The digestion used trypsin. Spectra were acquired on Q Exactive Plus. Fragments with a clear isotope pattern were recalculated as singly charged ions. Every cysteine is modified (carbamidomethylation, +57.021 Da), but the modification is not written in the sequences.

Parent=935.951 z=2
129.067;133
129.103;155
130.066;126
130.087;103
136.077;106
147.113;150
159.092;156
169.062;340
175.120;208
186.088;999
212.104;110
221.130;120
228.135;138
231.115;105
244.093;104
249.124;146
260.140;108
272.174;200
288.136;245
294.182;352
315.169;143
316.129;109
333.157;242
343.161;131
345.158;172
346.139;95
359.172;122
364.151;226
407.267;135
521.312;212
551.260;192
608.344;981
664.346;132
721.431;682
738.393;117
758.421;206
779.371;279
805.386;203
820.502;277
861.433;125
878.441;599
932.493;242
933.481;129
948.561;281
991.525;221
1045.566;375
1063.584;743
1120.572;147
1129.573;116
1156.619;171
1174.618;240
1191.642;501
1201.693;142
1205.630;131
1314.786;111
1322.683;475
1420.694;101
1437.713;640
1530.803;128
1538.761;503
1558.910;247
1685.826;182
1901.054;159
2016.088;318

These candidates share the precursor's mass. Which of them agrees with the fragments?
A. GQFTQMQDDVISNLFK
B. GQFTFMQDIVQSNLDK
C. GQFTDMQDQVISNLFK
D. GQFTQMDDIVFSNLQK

(C)

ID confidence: 0.99
Peak labels: y1 (147.11) | y2 (294.18) | y3 (407.27) | y4 (521.31) | y5 (608.34) | y6 (721.43) | y7 (820.50) | y8 (948.56) | y9 (1063.58) | y10 (1191.64) | y11 (1322.68) | y12 (1437.71) | y13 (1538.76) | y14 (1685.83) | b2 (186.09) | b3 (333.16) | y1-H2O (129.10) | y1-NH3 (130.09) | y9-H2O (1045.57) | y10-NH3 (1174.62) | y12-NH3 (1420.69) | b2-NH3 (169.06) | b3-NH3 (316.13) | int(FT-CO) (221.13) | int(QV) (228.14) | int(FT-H2O) (231.12) | int(QD) (244.09) | int(FT) (249.12) | int(ISN) (315.17) | int(DQV) (343.16) | int(FTD-H2O) (346.14) | int(FTD) (364.15)